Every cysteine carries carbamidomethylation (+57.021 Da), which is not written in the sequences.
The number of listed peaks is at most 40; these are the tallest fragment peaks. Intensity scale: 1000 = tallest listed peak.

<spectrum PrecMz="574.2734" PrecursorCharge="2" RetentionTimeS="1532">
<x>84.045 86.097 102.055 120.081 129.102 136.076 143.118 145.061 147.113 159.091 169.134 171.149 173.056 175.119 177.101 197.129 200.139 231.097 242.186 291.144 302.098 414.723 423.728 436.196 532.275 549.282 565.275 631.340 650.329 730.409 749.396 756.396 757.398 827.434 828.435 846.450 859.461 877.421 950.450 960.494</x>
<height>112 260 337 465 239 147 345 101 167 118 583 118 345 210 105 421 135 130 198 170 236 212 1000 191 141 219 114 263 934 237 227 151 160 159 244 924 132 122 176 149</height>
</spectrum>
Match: DGEPVTLTCR 0.99
Mods: only the fixed ones | Formula: C46H78N14O18S | Monoisotopic mass: 1146.5339 Da | Share of listed intensity explained: 62% | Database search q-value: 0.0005 | From protein: non-specific serine/threonine protein kinase (PSYICH_LOCUS4557, A0A9P0CR31) | Position in protein: 8723-8732 | Species: Psylliodes chrysocephalus | Precursor neutral mass: 1146.532 Da | Order taken from the database: D1-G2, T8-C9
Peak annotations:
mz,ion
175.119,y1
436.196,y3
549.282,y4
650.329,y5
749.396,y6
846.450,y7
423.728,y7^2
173.056,b2
302.098,b3
828.435,y7-H2O
414.723,y7-H2O^2
145.061,a2
565.275,prec-H2O^2
169.134,PV-CO internal
197.129,PV internal
84.045,imm E-H2O
86.097,imm L/I
102.055,imm E

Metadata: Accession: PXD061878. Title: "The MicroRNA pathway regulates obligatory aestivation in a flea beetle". Sample: Psylliodes chrysocephalus. Conditions of this sample: material: whole body, adult females (pool of 4). Protein digestion was performed with trypsin. Note that the data were acquired on Q Exactive with HCD fragmentation.